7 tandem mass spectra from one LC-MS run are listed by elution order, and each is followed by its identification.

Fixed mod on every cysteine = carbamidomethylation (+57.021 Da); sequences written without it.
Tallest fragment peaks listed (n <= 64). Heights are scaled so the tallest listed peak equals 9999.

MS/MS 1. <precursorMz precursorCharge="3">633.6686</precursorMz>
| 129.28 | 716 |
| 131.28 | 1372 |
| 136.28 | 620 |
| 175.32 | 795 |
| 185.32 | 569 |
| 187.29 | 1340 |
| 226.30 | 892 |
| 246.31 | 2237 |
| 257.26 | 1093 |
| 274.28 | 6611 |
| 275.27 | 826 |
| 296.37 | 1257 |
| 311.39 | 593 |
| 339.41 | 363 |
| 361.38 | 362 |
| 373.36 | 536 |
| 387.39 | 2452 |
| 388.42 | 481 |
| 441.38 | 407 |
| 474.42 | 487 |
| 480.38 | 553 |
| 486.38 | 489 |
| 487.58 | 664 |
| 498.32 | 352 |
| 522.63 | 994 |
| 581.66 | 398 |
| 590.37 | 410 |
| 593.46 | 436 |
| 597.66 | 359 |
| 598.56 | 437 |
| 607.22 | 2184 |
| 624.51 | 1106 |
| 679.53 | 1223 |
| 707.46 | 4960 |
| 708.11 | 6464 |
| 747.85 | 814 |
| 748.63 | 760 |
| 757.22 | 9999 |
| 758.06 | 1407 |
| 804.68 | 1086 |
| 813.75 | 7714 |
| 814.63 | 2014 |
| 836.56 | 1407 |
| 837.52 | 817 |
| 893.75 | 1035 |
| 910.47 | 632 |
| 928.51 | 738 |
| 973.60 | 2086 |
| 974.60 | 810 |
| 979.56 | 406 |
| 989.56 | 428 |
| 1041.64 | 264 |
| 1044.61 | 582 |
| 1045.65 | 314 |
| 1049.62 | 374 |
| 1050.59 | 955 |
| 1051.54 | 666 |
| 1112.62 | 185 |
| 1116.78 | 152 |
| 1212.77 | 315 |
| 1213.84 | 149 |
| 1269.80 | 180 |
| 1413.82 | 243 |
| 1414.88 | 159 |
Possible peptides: {"LCIVGSGPAAHTAAIYAAR": "99%"}
Identified fragments:
m/z 757.22: y(16)^2+
m/z 813.75: y(17)^2+
m/z 274.28: b(2)
m/z 707.46: y(15)^2+
m/z 387.39: b(3)
m/z 246.31: y(2)
m/z 607.22: y(12)^2+
m/z 973.60: y(9)
m/z 836.56: y(8)
m/z 257.26: b(2)-17
m/z 804.68: y(17)-18^2+
m/z 893.75: y(18)^2+
m/z 837.52: y(8) iso1
m/z 974.60: y(9) iso1
m/z 175.32: y(1)
m/z 487.58: y(9)^2+
m/z 136.28: imm. Y
m/z 1044.61: y(10)
m/z 480.38: y(4)
m/z 486.38: b(4)
m/z 388.42: b(3) iso1
m/z 593.46: y(5)
m/z 1212.77: y(12)
m/z 1413.82: y(15)
m/z 1269.80: y(13)
m/z 1414.88: y(15) iso1
m/z 1213.84: y(12) iso1

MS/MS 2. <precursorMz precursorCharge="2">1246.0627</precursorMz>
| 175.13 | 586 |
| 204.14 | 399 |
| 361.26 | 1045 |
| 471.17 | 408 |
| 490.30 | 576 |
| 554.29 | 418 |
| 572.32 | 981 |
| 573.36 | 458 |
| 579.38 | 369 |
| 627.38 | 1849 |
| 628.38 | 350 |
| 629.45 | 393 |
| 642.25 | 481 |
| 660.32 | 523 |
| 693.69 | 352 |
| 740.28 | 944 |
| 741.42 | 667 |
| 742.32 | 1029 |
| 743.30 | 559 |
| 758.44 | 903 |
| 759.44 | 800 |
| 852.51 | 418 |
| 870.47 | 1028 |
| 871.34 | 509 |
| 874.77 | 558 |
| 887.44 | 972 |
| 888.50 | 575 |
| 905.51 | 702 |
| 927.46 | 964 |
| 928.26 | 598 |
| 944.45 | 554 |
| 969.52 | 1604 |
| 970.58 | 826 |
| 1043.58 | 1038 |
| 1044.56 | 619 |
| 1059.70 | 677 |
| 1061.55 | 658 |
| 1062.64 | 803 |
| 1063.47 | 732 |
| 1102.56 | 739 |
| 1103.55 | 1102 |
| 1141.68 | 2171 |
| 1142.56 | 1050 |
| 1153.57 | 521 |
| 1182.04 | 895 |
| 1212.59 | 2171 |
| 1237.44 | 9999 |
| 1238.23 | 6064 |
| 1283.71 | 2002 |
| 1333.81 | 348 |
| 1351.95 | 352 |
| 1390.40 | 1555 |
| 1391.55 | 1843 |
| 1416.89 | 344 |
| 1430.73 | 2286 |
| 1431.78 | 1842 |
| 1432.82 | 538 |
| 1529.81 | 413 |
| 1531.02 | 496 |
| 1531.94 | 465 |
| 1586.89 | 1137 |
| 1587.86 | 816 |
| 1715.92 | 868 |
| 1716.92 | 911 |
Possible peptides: {"EGTSNTSVEGVFAAGDVQDHEWR": "99%"}
Identified fragments:
m/z 1237.44: prec-18^2+
m/z 1430.73: y(12)
m/z 1141.68: y(9)
m/z 1212.59: y(10)
m/z 1283.71: y(11)
m/z 627.38: y(4)
m/z 1431.78: y(12) iso1
m/z 969.52: y(7)
m/z 1586.89: y(14)
m/z 1142.56: y(9) iso1
m/z 361.26: y(2)
m/z 1043.58: b(11)-18
m/z 742.32: y(5)
m/z 870.47: y(6)
m/z 572.32: b(6)-18
m/z 887.44: b(9)-18
m/z 1716.92: y(15) iso1
m/z 758.44: b(8)-18
m/z 1182.04: y(22)^2+
m/z 1715.92: y(15)
m/z 970.58: y(7) iso1
m/z 1587.86: y(14) iso1
m/z 1102.56: y(20)^2+
m/z 905.51: b(9)
m/z 1061.55: b(11)
m/z 175.13: y(1)
m/z 490.30: y(3)
m/z 743.30: y(5) iso1
m/z 944.45: b(10)-18
m/z 660.32: b(7)-17
m/z 871.34: y(6) iso1
m/z 852.51: y(6)-18
m/z 1529.81: y(13)
m/z 471.17: b(5)-18
m/z 628.38: y(4) iso1
m/z 1333.81: b(14)-17

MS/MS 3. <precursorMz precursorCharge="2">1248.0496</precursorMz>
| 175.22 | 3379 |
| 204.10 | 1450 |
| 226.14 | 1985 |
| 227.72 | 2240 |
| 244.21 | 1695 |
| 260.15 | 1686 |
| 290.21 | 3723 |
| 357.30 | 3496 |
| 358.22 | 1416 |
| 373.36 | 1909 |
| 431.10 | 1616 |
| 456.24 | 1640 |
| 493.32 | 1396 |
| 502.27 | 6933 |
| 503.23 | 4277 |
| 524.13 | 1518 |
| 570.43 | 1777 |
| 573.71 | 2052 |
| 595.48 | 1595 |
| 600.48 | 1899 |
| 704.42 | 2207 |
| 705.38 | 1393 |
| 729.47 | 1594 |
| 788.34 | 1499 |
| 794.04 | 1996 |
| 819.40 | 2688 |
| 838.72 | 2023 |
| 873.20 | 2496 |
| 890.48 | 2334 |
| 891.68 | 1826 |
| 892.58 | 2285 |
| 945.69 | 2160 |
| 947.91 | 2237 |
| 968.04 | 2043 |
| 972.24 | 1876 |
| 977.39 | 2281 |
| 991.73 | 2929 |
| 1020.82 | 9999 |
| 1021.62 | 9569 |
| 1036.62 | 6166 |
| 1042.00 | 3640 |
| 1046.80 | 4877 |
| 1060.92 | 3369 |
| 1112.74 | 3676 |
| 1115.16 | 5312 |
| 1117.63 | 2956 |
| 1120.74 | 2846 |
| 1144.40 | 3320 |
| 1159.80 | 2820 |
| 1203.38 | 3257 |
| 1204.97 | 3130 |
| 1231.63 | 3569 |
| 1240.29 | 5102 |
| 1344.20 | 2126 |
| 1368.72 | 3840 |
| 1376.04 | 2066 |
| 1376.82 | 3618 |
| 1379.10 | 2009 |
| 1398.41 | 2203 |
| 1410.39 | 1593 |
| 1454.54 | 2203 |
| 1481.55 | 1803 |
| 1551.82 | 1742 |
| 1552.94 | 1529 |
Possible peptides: {"VQEVPHEGPMCDLLWSDPDDR": "99%"}
Identified fragments:
m/z 1020.82: y(17)^2+
m/z 502.27: y(4)
m/z 290.21: y(2)
m/z 1231.63: y(10)
m/z 357.30: b(3)
m/z 175.22: y(1)
m/z 819.40: b(7)
m/z 890.48: y(7)
m/z 704.42: y(6)
m/z 972.24: y(16)^2+
m/z 456.24: b(4)

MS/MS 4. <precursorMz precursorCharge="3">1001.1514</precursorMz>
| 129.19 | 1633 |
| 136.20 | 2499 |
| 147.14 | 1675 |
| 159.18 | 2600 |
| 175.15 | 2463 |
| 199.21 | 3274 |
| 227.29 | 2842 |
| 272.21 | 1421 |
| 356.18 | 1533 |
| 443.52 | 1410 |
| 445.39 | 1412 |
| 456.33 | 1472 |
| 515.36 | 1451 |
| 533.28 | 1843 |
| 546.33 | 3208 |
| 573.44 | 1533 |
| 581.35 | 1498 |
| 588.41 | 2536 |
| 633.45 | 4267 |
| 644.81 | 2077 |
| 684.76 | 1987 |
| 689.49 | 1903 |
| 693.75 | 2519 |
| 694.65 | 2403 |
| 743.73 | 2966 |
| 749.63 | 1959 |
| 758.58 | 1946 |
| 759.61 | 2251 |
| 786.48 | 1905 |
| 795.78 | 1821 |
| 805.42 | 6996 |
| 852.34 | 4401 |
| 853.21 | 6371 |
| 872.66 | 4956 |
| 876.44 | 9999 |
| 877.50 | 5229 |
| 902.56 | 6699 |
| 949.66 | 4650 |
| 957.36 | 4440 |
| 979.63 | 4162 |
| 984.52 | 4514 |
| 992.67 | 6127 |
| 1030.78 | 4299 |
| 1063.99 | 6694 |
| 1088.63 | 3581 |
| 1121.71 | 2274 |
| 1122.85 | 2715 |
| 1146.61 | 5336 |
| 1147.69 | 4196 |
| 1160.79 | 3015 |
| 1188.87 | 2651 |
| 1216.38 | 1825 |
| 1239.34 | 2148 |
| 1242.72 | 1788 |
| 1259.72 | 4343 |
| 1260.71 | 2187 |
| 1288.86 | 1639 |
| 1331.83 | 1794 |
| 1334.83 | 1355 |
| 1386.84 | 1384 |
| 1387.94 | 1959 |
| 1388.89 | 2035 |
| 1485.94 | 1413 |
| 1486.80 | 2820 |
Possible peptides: {"LLTSASDDVREQAVWALGNVAGDSPNCR": "90%"}
Identified fragments:
m/z 876.44: y(8)
m/z 805.42: y(7)
m/z 902.56: b(9)
m/z 1063.99: b(20)^2+
m/z 1146.61: y(11)
m/z 877.50: y(8) iso1
m/z 957.36: b(18)^2+
m/z 1259.72: y(12)
m/z 633.45: y(5)
m/z 1147.69: y(11) iso1
m/z 199.21: a(2)
m/z 546.33: y(4)
m/z 743.73: b(14)^2+
m/z 227.29: b(2)
m/z 159.18: imm. W
m/z 175.15: y(1)
m/z 1260.71: y(12) iso1
m/z 1242.72: y(12)-17
m/z 573.44: b(6)
m/z 1485.94: b(14)
m/z 1386.84: b(13)

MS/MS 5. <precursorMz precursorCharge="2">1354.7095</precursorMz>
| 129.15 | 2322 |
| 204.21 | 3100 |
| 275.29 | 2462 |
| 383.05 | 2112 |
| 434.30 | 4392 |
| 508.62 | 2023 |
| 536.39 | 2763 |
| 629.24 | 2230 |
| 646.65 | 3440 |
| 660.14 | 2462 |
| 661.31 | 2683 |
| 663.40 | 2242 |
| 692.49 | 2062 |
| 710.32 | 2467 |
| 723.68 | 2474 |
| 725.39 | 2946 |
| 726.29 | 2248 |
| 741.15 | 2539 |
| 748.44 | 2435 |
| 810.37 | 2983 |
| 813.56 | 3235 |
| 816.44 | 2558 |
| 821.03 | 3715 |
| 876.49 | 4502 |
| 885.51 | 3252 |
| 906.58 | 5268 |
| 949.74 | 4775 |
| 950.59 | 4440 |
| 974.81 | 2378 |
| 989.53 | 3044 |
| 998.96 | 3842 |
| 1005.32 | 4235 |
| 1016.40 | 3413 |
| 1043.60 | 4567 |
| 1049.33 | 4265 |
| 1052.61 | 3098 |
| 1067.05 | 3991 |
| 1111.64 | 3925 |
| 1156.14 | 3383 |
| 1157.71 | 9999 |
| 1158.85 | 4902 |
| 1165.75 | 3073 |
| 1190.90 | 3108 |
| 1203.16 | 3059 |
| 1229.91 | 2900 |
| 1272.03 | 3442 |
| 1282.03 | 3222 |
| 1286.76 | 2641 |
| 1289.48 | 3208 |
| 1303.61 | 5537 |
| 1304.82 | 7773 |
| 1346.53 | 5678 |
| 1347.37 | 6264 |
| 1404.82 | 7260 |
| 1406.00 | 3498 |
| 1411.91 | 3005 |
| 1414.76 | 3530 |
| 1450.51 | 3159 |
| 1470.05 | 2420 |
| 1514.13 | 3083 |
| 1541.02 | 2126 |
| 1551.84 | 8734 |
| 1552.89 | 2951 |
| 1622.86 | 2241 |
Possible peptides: {"RLYQMQETGALLFPAINVNDSVTK": "90%"}
Identified fragments:
m/z 1157.71: y(11)
m/z 1551.84: b(13)
m/z 1304.82: y(12)
m/z 1404.82: b(12)
m/z 1158.85: y(11) iso1
m/z 876.49: y(8)
m/z 434.30: y(4)
m/z 1406.00: b(12) iso1
m/z 989.53: y(9)
m/z 1552.89: b(13) iso1
m/z 1286.76: y(12)-18
m/z 129.15: a(1) or y(1)-18
m/z 663.40: y(6)
m/z 692.49: b(5)

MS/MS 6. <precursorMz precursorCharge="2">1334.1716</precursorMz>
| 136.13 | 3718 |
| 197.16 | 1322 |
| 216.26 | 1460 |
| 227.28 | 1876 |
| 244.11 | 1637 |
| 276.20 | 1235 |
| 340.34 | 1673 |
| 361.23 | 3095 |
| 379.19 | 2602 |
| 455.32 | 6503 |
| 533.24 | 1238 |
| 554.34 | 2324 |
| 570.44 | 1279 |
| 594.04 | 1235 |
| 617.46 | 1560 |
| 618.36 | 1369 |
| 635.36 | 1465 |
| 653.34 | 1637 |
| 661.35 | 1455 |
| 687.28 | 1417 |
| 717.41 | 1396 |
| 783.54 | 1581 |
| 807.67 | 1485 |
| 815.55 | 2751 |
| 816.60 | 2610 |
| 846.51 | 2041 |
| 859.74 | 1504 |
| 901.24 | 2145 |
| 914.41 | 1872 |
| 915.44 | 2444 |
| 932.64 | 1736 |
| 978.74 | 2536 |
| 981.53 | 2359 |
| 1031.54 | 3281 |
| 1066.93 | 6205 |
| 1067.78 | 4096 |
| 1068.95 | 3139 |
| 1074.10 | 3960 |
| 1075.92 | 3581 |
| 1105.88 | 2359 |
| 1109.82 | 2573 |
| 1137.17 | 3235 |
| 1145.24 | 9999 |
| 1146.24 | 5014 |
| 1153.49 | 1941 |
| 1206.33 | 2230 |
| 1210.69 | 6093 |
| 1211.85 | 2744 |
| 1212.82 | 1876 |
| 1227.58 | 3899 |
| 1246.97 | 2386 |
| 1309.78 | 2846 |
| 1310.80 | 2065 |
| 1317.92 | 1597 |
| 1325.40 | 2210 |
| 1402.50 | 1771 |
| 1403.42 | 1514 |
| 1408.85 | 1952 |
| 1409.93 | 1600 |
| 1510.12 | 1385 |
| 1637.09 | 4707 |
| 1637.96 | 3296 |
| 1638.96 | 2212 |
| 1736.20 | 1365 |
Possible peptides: {"NTYPELDVVGGNVVTMYQAENLIK": "99%"}
Identified fragments:
m/z 1145.24: y(21)^2+
m/z 1210.69: y(10)
m/z 1637.09: y(15)
m/z 136.13: imm. Y
m/z 1637.96: y(15) iso1
m/z 1031.54: b(9)
m/z 361.23: b(3)-18
m/z 1309.78: y(11)
m/z 815.55: y(7)
m/z 1211.85: y(10) iso1
m/z 379.19: b(3)
m/z 1109.82: y(9)
m/z 978.74: y(8)
m/z 915.44: b(8)-17
m/z 1325.40: prec-18^2+
m/z 1310.80: y(11) iso1
m/z 1408.85: y(12)
m/z 914.41: b(8)-18
m/z 932.64: b(8)
m/z 1409.93: y(12) iso1
m/z 859.74: y(16)-18^2+
m/z 216.26: b(2)
m/z 687.28: y(6)
m/z 1736.20: y(16)

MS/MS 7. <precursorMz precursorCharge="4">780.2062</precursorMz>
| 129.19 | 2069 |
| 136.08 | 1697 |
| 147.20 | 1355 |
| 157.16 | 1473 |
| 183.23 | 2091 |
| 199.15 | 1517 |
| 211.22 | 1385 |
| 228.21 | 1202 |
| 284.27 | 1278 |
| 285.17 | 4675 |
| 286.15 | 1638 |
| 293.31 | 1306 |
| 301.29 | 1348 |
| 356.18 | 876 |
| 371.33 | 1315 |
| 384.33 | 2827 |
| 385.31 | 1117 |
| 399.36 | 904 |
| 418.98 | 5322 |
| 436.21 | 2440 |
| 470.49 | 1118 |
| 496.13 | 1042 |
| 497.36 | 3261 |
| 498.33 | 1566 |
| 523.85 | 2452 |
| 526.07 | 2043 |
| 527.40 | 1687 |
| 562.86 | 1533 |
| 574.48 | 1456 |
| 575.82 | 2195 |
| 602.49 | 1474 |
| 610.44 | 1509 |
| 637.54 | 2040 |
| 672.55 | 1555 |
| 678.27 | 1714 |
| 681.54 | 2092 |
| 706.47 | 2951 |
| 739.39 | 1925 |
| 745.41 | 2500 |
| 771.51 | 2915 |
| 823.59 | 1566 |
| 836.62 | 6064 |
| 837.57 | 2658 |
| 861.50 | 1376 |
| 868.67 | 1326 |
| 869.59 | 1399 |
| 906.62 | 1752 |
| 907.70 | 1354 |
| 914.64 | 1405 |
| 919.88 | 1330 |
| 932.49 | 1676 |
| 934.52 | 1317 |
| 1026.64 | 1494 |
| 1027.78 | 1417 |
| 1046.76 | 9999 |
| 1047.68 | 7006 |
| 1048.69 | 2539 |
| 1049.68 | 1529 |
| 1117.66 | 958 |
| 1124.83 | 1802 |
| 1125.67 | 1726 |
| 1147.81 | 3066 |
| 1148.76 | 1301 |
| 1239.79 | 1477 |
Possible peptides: {"GVQVIIAGAGGAAHLPGMVASLTPLPVIGVPVR": "99%"}
Identified fragments:
m/z 1046.76: y(10)
m/z 1047.68: y(10) iso1
m/z 836.62: y(8)
m/z 418.98: y(8)^2+
m/z 285.17: b(3)
m/z 497.36: b(5)
m/z 1147.81: y(11)
m/z 384.33: b(4)
m/z 837.57: y(8) iso1
m/z 681.54: b(7)
m/z 129.19: a(2)
m/z 906.62: b(11)-17
m/z 527.40: y(5)
m/z 610.44: b(6)
m/z 1239.79: b(27)^2+
m/z 157.16: b(2)
m/z 574.48: y(11)^2+
m/z 371.33: y(3)
m/z 1148.76: y(11) iso1
m/z 470.49: y(4)

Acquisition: Organism(s): Arabidopsis thaliana. Affinity purification-mass spectrometry was used to identify proteins interacting with the Arabidopsis histone H3K4 methyltransferase SDG2 and the COMPASS-like subunit S2Lb. Immunoprecipitates from myc-SDG2 and S2Lb-GFP expressing seedlings were compared with wild-type seedling controls across biological replicates. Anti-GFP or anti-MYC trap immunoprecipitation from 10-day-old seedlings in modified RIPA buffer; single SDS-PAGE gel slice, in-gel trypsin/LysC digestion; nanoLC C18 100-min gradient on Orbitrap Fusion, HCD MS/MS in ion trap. Sample conditions: material: seedlings; time: 10 days old. For digestion, trypsin was used. What were the spectra measured on? Orbitrap Fusion. Fragment tolerance: 0.5 m/z.